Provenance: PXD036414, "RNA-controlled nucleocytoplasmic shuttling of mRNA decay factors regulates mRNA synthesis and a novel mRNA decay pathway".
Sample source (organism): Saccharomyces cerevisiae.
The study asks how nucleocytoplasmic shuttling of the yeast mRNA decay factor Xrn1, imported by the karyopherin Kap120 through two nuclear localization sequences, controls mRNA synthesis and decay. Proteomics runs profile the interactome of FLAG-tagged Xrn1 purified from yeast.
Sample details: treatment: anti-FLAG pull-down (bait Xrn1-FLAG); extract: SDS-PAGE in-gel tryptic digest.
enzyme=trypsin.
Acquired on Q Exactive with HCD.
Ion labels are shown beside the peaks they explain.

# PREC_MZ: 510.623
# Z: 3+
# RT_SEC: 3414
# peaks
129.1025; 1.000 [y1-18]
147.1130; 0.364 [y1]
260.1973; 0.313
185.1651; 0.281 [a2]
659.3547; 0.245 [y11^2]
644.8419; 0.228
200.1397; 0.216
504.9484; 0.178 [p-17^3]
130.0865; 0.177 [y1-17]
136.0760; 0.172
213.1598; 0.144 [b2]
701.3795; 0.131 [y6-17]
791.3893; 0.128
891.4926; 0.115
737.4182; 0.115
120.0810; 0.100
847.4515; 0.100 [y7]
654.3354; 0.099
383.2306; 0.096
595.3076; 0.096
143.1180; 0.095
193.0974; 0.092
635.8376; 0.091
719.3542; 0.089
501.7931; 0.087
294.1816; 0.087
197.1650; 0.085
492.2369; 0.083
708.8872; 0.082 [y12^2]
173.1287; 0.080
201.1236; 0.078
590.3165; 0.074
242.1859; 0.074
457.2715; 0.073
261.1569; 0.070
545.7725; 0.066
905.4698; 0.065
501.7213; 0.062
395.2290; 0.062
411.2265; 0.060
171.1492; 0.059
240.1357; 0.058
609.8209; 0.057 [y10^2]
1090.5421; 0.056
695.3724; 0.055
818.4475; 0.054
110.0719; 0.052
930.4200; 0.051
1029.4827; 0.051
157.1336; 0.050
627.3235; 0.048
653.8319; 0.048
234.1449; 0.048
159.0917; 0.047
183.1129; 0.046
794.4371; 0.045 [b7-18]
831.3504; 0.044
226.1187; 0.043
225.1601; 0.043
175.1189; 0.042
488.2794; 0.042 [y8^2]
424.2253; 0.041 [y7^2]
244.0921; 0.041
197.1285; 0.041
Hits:
- IVVNEKESQDLKK (high, 95%)
Modifications: none
Matched intensity: 41%
Backbone bonds with an ion: 6 of 12
From protein: 5'-3' exoribonuclease 1 (XRN1, P22147)
Position in protein: 1460-1472
Taxon: Saccharomyces cerevisiae
Order taken from the database: N4-E5, E7-K12